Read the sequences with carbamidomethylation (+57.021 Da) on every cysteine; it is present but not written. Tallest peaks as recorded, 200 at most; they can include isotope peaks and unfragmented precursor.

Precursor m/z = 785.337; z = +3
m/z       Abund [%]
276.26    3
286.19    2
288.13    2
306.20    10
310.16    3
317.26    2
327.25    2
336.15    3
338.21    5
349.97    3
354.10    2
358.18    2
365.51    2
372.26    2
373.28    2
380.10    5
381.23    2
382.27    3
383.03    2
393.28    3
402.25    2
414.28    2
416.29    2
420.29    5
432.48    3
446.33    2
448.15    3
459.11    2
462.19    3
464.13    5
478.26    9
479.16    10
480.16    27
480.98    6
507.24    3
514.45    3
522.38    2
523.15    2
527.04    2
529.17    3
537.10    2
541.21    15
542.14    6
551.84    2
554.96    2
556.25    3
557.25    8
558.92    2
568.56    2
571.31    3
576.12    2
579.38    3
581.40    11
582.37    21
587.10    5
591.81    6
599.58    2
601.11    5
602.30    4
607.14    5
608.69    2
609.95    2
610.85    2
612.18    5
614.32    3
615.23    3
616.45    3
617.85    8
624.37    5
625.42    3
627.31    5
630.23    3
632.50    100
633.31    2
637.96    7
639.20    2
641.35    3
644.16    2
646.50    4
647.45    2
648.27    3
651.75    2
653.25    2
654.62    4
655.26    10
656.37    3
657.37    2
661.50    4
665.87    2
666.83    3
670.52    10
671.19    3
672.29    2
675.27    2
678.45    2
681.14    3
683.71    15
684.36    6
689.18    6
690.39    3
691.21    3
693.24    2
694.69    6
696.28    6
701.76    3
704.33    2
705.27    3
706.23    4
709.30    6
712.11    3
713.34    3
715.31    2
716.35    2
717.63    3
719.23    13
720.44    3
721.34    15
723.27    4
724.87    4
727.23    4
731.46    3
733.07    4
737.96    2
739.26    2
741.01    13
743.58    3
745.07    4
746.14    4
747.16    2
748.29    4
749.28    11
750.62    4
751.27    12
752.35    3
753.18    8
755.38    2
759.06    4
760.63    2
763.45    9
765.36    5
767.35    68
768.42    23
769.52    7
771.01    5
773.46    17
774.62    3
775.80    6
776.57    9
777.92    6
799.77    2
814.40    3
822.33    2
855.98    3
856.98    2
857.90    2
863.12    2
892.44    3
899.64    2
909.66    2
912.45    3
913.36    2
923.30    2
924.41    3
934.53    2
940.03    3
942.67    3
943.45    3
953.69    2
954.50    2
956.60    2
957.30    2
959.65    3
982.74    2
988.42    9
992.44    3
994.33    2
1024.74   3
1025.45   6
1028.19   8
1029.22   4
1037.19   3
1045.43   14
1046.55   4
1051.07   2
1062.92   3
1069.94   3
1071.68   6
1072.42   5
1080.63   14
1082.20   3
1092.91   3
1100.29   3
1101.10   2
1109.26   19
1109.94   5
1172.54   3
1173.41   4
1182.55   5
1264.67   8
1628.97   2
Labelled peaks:
ion	m/z
y23 2+	1109.26
b15 2+	683.71
y22 2+	1080.63
y10	1045.43
b7 or b14 2+	655.26
y9	988.42
y11	1182.55
y10 13C	1046.55
y5	571.31
b13	1172.54
Candidate sequences: {"HGSTSGQASSSGQHGSSSRQSSSY": "almost certain, 99%"}
Formula: C90H140N34O41 | Theoretical neutral mass: 2352.9915 Da | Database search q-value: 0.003 | Observed mass: 2352.989 Da | Residues the ladder does not order: S3-Q13, S16-R19, Q20-Y24

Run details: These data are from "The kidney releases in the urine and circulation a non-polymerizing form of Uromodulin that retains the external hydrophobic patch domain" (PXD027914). This one is from Homo sapiens. Recorded for this sample: method: Orbitrap Fusion Lumos, chymotrypsin digest, CID. The digest was prepared with chymotrypsin. Fragmentation type: CID. The fragment scans are low resolution (about ±0.5 m/z).